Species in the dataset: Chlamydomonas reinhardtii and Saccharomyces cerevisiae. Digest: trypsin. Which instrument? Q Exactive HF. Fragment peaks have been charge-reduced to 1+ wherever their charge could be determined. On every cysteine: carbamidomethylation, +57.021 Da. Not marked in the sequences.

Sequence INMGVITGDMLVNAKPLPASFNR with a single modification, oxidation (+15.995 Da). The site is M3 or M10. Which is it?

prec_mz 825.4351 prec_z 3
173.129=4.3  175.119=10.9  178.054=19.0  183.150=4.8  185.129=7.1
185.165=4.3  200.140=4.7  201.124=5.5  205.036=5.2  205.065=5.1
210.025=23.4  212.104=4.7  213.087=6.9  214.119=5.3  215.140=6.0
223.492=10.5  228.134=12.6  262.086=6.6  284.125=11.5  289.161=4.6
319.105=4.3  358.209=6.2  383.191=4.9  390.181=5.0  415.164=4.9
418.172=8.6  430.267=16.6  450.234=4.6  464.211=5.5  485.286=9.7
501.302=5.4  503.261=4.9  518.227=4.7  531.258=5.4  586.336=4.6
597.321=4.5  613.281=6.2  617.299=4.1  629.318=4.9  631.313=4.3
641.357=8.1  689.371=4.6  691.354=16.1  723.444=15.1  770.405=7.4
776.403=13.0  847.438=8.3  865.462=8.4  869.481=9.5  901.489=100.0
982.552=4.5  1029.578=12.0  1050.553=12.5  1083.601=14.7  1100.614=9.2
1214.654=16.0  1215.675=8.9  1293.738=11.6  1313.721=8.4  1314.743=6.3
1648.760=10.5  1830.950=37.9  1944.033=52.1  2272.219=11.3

It is on M3, making the peptide INM[Oxidation]GVITGDMLVNAKPLPASFNR. Evidence: y20^2+ at 1050.553, y17 at 1830.950 and y18 at 1944.033. Fits M3. Does not fit M10.

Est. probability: 99%
Annotated peaks:
* 175.12 = y1
* 200.14 = a2
* 205.07 = internal M[Oxidation]G
* 214.12 = internal VN
* 215.14 = internal IT
* 228.13 = b2
* 262.09 = internal NM[Oxidation]
* 289.16 = y2
* 319.11 = internal NM[Oxidation]G
* 415.16 = b4-17
* 418.17 = internal NM[Oxidation]GV
* 503.26 = a5
* 531.26 = b5
* 691.35 = y6
* 865.46 = y16^2+
* 901.49 = y8
* 1029.58 = y9
* 1050.55 = y20^2+
* 1083.60 = y10-17
* 1100.61 = y10
* 1214.65 = y11
* 1313.72 = y12
* 1830.95 = y17
* 1944.03 = y18